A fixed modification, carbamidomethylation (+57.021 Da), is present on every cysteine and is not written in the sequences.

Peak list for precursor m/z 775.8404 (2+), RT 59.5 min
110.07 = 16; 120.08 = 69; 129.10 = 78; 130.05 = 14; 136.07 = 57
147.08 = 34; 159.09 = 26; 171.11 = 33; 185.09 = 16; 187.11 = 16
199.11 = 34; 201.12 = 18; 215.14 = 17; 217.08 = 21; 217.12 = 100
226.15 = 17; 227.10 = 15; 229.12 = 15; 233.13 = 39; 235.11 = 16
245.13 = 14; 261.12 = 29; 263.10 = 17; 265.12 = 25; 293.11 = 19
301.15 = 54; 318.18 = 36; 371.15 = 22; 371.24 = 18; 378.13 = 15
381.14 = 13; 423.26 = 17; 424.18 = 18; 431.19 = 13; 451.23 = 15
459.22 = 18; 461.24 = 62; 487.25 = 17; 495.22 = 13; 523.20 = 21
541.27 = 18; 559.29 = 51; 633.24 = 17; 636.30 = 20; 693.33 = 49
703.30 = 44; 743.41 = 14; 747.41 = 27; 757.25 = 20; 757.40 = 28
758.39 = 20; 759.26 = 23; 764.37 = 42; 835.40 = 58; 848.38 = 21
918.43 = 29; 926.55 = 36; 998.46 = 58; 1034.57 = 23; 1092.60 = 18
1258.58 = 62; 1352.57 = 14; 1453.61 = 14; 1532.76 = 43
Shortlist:
* PTGDFDSKPSWADQ (0.90)
Modified residues: none
Elemental formula: C68H95N17O25
Calculated monoisotopic mass: 1549.6685 Da
Intensity explained: 21%
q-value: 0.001
Taxon: Mus musculus
Order not fixed by the main ion series: G3-D4, F5-D6, S7-K8, P9-D13
Identified fragments: y1 (147.08), y6 (703.30), y8 (918.43), y12 (1352.57), y13 (1453.61), b2 (199.11), b4 (371.15), b6 (633.24), b8 (848.38), y1-NH3 (130.05), a2 (171.11), int. DFD (378.13), immonium F (120.08), immonium W (159.09)

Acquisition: Derived from Mus musculus. Sample preparation did not include digestion with a protease. The mass spectrometer used for acquisition was Q Exactive.